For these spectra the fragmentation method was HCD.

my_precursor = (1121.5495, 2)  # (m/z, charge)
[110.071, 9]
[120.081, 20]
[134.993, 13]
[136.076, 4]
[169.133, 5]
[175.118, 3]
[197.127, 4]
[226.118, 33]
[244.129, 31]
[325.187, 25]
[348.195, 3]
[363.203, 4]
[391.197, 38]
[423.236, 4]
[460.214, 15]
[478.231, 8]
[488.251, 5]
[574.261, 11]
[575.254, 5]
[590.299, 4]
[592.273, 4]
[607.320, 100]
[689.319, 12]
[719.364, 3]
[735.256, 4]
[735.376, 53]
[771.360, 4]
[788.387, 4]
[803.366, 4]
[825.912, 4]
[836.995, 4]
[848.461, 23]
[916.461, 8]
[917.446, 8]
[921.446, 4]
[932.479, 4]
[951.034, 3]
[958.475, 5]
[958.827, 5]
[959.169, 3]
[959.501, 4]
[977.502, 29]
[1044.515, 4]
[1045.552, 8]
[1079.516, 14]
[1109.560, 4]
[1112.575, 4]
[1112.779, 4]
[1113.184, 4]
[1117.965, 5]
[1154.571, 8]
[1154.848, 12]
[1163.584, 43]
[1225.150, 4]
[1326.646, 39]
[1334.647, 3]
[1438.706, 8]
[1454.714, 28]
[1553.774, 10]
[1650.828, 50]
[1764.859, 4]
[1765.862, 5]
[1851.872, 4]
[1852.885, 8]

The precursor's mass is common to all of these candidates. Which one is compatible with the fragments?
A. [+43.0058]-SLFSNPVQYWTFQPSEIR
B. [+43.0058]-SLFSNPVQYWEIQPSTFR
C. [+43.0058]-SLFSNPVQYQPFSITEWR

Which one? B, [+43.0058]-SLFSNPVQYWEIQPSTFR. The b and y ion matches total 18 for A, 21 for B and 17 for C.

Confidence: 99%
Peak labels: immonium F (120.081) | immonium Y (136.076) | internal PV-CO (169.133) | y1 (175.118) | internal PV (197.127) | b2-H2O (226.118) | b2 (244.129) | internal PVQ (325.187) | internal LFS (348.195) | a3 (363.203) | b3 (391.197) | y3 (423.236) | b4-H2O (460.214) | b4 (478.231) | internal PVQY (488.251) | b5-H2O (574.261) | b5-NH3 (575.254) | y5-NH3 (590.299) | b5 (592.273) | y5 (607.320) | b6 (689.319) | y6 (735.376) | b7-NH3 (771.360) | b7 (788.387) | internal PVQYWE (803.366) | y13²⁺ (825.912) | y7 (848.461) | b8 (916.461) | y15-H2O²⁺ (917.446) | y8-H2O (959.501) | y8 (977.502) | b9 (1079.516) | y9 (1163.584) | y10 (1326.646) | y11 (1454.714) | y12 (1553.774) | y13 (1650.828) | y14 (1764.859) | y14 M+1 (1765.862)